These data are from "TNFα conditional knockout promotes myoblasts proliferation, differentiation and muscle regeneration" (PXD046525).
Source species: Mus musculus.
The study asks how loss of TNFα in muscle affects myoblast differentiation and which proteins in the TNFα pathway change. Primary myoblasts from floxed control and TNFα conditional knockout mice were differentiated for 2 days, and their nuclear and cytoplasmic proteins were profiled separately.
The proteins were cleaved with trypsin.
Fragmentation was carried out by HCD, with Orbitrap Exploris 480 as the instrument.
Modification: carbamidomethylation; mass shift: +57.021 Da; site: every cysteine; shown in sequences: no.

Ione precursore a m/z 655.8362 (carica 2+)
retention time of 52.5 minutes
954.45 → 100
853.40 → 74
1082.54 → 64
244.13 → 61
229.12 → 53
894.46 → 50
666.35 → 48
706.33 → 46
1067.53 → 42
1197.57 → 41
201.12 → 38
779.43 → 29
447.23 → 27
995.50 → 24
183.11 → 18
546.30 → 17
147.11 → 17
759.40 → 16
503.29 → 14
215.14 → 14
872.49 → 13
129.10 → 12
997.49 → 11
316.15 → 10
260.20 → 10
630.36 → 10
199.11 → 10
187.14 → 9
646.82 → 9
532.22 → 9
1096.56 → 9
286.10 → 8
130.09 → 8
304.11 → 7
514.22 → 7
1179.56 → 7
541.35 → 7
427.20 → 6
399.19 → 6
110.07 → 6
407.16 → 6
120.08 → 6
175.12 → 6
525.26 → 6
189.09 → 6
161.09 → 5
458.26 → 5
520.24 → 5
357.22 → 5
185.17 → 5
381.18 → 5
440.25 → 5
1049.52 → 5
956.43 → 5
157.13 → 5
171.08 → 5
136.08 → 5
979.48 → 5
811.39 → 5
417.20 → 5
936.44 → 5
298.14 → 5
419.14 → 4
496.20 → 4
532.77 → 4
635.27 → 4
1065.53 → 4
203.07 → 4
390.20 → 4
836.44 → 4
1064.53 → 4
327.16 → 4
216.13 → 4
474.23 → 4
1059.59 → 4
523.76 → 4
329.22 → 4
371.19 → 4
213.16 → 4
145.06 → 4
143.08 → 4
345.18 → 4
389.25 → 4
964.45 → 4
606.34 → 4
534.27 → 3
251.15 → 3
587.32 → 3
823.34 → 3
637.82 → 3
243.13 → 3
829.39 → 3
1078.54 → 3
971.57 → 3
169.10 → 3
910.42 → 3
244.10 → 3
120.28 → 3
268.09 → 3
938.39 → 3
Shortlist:
- SGVLTFCVGTNR - highly likely, 90%
Formula: C55H91N17O18S
Calculated monoisotopic mass: 1309.6449 Da
Protein match: Collagen alpha-3(VI) chain (Col6a3, E9PWQ3)
Protein's organism: Mus musculus
Neutral mass: 1309.658 Da
Residues the ladder does not order: S1-G2, G9-N11
Interpreted peaks:
954.45  y8
853.40  y7
244.13  b3
706.33  y6
1067.53  y9
447.23  y4
546.30  y5
646.82  p-18^2+
427.20  y7^2+
120.08  imm. F
175.12  y1
525.26  y9-18^2+
458.26  b5
357.22  b4
440.25  b5-18
1049.52  y9-18
936.44  y8-18
216.13  a3
329.22  a4
145.06  b2
534.27  y9^2+
587.32  b6-18
Likely also present: LDSTDIYNELK/2 at m/z 655.83, with y1 147.11, b2 229.12, y2 260.20, b3 316.15, b4 417.20, y4 503.29, b5 532.22, y5 666.35, y6 779.43, y7 894.46, y8 995.50, y9 1082.54, y10 1197.57